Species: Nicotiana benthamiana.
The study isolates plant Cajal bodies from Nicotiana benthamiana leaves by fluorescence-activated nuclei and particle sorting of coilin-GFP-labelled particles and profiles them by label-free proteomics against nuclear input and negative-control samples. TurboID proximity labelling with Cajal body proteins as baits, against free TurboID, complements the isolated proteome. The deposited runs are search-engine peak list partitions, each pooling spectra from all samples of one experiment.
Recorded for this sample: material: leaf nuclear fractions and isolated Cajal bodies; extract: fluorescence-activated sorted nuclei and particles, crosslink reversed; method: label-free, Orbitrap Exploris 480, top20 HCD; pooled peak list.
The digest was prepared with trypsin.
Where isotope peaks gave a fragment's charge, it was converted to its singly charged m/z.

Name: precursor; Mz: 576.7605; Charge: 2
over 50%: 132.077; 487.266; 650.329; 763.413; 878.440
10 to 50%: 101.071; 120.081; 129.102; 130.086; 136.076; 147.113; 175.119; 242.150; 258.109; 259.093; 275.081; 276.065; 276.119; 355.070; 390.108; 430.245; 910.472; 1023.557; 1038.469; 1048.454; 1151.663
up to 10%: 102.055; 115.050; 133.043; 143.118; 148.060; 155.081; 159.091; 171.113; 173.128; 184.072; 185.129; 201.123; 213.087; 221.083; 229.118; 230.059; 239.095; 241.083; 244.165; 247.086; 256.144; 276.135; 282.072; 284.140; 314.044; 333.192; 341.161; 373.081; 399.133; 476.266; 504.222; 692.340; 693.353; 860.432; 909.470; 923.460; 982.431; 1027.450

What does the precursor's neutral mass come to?
With 1.00728 as the proton mass, (m/z − 1.00728) × 2 = 1151.506 Da.

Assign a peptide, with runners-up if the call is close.
NC(cam)DIYGPWK, probability 99%

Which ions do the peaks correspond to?
129.102 is y1-H2O+, 130.086 is y1-NH3+, 133.043 is immonium C(cam), 136.076 is immonium Y, 147.113 is y1+, 155.081 is internal GP, 159.091 is immonium W, 201.123 is internal DI-CO, 229.118 is internal DI, 247.086 is a2+, 256.144 is internal PW-CO, 275.081 is b2+, 276.065 is internal C(cam)D, 284.140 is internal PW, 333.192 is y2+, 341.161 is internal GPW, 373.081 is b3-NH3+, 390.108 is b3+, 430.245 is y3+, 487.266 is y4+, 504.222 is internal YGPW, 650.329 is y5+, 763.413 is y6+, 860.432 is y7-H2O+, 878.440 is y7+, 1038.469 is y8+

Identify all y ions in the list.
y1, y2, y3, y4, y5, y6, y7 and y8.

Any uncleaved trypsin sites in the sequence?
None were missed.